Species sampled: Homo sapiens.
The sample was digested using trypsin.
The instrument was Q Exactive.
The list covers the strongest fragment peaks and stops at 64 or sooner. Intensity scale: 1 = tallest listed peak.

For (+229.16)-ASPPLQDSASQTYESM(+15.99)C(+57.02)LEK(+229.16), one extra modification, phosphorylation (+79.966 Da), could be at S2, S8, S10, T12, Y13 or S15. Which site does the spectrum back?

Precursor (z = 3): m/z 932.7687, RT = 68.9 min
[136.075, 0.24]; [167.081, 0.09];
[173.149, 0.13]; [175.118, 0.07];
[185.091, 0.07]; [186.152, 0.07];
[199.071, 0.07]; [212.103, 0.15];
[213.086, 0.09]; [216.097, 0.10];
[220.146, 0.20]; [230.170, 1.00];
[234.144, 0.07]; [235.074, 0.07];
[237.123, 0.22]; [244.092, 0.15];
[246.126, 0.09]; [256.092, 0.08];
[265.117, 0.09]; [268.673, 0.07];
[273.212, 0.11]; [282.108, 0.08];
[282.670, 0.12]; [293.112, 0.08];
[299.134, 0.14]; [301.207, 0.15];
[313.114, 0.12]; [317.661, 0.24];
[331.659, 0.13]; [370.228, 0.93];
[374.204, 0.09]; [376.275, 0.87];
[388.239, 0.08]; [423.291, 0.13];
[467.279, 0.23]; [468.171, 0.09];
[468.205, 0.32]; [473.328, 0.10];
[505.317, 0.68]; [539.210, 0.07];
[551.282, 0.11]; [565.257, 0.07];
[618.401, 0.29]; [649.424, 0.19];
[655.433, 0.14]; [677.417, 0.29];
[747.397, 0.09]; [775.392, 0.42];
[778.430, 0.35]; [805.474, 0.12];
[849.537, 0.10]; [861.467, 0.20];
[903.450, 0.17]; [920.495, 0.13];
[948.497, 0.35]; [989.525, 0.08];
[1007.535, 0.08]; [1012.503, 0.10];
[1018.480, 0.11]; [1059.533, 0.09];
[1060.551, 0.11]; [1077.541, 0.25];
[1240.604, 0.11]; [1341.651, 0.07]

Take b2 at 468.205, b5 at 775.392 and b6 at 903.450: this evidence fits S2 and not S8. b2 at 468.205, b5 at 775.392 and b6 at 903.450 can be matched with the modification on S2, but not with it on S10. Localization to S2 is in line with b2 at 468.205, b5 at 775.392 and b6 at 903.450; localization to T12 is not. With the modification at S2, the peptide reads (+229.16)-AS(+79.97)PPLQDSASQTYESM(+15.99)C(+57.02)LEK(+229.16).

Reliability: 99%
Marked peaks:
| m/z | ion |
|---|---|
| 376.275 | y1 |
| 505.317 | y2 |
| 618.401 | y3 |
| 778.430 | y4 |
| 1012.503 | y6 |
| 301.207 | b1 |
| 468.205 | b2 |
| 565.257 | b3 |
| 775.392 | b5 |
| 903.450 | b6 |
| 1018.480 | b7 |
| 861.467 | y5-CH4SO |
| 948.497 | y6-CH4SO |
| 1077.541 | y7-CH4SO |
| 1240.604 | y8-CH4SO |
| 1341.651 | y9-CH4SO |
| 370.228 | b2-H3PO4 |
| 467.279 | b3-H3PO4 |
| 677.417 | b5-H3PO4 |
| 805.474 | b6-H3PO4 |
| 920.495 | b7-H3PO4 |
| 1007.535 | b8-H3PO4 |
| 273.212 | a1 |
| 747.397 | a5 |
| 216.097 | SQ internal |
| 235.074 | SM(+15.99) internal |
| 237.123 | TY-CO internal |
| 244.092 | QD internal |
| 265.117 | TY internal |
| 293.112 | YE internal |
| 551.282 | PPLQD internal |
| 136.075 | imm(Y) |
| 230.170 | intact tag |